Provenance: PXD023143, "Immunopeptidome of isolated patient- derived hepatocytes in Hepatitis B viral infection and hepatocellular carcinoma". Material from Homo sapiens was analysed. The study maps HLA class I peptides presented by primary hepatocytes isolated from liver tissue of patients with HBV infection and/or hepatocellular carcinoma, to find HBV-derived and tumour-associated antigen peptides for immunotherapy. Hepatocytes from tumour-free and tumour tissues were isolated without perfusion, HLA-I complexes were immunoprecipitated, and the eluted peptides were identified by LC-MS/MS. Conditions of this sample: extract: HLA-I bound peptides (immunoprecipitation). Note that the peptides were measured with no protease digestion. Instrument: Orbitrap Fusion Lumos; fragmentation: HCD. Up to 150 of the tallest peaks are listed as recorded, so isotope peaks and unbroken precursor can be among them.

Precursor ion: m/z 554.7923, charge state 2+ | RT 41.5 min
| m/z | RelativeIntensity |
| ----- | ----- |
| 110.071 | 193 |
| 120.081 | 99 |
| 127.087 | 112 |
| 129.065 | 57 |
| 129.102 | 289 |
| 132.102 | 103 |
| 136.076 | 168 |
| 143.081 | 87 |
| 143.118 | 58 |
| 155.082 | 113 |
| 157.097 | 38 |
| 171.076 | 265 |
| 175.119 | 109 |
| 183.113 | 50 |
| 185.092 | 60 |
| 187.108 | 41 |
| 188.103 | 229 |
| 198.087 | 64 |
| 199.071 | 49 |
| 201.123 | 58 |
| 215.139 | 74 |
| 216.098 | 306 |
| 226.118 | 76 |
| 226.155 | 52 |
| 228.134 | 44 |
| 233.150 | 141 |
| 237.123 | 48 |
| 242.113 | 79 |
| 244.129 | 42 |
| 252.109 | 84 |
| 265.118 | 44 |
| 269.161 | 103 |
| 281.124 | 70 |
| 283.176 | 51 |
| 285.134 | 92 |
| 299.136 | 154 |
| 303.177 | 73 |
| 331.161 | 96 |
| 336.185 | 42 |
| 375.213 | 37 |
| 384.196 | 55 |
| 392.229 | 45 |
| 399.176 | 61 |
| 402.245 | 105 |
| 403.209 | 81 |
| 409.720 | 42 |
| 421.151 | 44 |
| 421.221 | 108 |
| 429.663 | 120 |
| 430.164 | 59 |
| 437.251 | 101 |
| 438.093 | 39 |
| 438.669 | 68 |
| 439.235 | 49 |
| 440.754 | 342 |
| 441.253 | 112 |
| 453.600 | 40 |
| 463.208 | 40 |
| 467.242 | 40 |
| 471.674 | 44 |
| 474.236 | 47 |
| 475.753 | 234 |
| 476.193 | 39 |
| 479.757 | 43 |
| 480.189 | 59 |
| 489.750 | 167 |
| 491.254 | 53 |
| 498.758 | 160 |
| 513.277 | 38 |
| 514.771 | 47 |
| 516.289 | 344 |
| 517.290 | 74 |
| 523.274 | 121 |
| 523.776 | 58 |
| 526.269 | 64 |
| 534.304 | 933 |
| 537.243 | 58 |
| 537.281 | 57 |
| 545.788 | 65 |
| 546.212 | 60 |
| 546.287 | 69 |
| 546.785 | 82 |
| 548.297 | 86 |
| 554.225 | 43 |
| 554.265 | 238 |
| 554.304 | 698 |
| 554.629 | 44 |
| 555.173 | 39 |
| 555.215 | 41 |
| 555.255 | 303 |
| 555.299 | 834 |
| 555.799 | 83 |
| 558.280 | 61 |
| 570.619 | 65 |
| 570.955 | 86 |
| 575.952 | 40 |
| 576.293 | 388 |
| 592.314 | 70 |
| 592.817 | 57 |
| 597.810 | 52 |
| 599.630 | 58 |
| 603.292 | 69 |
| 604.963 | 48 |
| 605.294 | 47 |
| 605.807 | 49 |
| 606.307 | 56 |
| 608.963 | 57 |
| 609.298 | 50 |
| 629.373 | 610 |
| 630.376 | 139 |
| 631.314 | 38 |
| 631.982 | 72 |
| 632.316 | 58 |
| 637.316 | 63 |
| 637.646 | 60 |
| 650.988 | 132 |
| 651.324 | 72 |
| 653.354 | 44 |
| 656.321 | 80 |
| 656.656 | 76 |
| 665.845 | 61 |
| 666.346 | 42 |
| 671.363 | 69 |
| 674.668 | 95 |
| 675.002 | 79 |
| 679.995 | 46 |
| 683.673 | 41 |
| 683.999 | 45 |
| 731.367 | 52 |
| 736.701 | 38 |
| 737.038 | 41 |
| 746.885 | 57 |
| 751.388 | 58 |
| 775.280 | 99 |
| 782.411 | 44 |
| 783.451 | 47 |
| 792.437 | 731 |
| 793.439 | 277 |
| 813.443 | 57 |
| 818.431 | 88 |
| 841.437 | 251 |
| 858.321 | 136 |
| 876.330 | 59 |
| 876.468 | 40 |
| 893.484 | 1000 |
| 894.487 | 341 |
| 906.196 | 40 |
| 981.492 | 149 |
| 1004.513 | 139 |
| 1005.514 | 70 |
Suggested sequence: NTTYLNVQR
Estimated confidence: almost certain, 99%
Could also be: none close
Chemical formula: C47H77N15O16; Monoisotopic mass: 1107.5673 Da; Precursor mass error: +2.5 ppm; Cleavages seen: 7 of 8; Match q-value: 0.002; Taxon: Homo sapiens; Neutral mass: 1107.570 Da
Peak annotations: [(136.08, "imm. Y"), (175.12, "y1"), (188.10, "a2"), (198.09, "b2-18"), (199.07, "b2-17"), (216.10, "b2"), (299.14, "b3-18"), (303.18, "y2"), (402.25, "y3"), (516.29, "y4"), (517.29, "y4 M+1"), (545.79, "precursor-18(2+)"), (546.29, "precursor-18(2+) M+1"), (546.79, "precursor-18(2+) M+2"), (629.37, "y5"), (630.38, "y5 M+1"), (792.44, "y6"), (793.44, "y6 M+1"), (893.48, "y7"), (894.49, "y7 M+1")]
Likely also present: KYFHPPAHL (2+, m/z 555.30): y1 132.10, y2 269.16, y4 437.25, b3 439.24, y5 534.30, b4 576.29, y6 671.36, y7 818.43, b7 841.44, y8 981.49